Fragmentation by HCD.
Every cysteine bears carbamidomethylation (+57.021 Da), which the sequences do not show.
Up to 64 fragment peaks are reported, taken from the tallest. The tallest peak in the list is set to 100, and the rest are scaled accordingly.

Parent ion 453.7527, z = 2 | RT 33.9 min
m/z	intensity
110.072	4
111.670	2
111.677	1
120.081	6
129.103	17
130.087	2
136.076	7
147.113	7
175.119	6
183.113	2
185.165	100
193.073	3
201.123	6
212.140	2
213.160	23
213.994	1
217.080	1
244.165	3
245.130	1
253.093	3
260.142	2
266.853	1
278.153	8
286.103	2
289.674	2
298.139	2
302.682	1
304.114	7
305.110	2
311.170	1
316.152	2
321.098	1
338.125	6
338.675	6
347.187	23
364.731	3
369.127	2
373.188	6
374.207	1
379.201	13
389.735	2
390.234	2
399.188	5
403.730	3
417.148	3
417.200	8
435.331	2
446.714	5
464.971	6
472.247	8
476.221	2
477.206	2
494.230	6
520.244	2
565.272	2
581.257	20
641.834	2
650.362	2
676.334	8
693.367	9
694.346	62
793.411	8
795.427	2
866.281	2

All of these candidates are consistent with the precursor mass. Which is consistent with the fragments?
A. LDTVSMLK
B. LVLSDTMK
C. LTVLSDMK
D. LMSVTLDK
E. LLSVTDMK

LVLSDTMK, labeled B. Compare the matched b and y ions: 2 for A, 8 for B, 3 for C, 3 for D and 4 for E.

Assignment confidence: firm
Explained peaks:
a2	185.165
y6	694.346
b2	213.160
y5	581.257
y1-H2O	129.103
y3	379.201
y6-H2O	676.334
y7	793.411
y2	278.153
int LSDT	417.200
int SDT	304.114
y1	147.113
y6-H2O++	338.675
y4	494.230
int LS	201.123
y1-NH3	130.087
int LSD-H2O	298.139
y4-H2O	476.221
y4-NH3	477.206
int SDT-H2O	286.103
int LSD	316.152
y2-H2O	260.142
int LS-H2O	183.113
int DT	217.080